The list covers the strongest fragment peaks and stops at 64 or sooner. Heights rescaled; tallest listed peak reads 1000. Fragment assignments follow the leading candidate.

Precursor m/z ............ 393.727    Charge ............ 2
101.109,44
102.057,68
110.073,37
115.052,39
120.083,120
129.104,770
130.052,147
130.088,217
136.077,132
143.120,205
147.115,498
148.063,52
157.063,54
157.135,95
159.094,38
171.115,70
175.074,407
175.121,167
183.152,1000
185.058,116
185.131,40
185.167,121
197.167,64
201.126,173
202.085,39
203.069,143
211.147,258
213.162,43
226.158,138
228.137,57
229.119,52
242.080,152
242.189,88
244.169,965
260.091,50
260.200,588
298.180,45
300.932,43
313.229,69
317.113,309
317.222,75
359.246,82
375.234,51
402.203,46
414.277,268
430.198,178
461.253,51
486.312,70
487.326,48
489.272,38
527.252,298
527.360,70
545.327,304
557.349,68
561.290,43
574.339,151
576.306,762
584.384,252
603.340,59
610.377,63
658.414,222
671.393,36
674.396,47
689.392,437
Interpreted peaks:
147.115,y(1) +K
244.169,y(2) +P
414.277,y(4) +GI
527.360,y(5) +I
584.384,y(6) +G
203.069,b(2) +DS
260.091,b(3) +G
430.198,b(5) +IG
129.104,y(1)-H2O
130.088,y(1)-NH3
226.158,y(2)-H2O
185.058,b(2)-H2O
242.080,b(3)-H2O
175.074,a(2)
402.203,a(5)
228.137,internal GIG
101.109,imm K
First choice: DSGIGIPK
Estimated confidence: 99%
Chemical formula: C34H59N9O12
Monoisotopic mass: 785.4283 Da
Intensity explained: 38%
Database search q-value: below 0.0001
Precursor neutral mass: 785.439 Da

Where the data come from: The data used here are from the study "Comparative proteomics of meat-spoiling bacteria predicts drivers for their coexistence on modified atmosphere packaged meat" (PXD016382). Sample conditions: material: bacterial cells; medium: meat simulation medium; time: exponential growth phase. The protein sample was treated with trypsin for digestion. Setup: Q Exactive HF-X, HCD.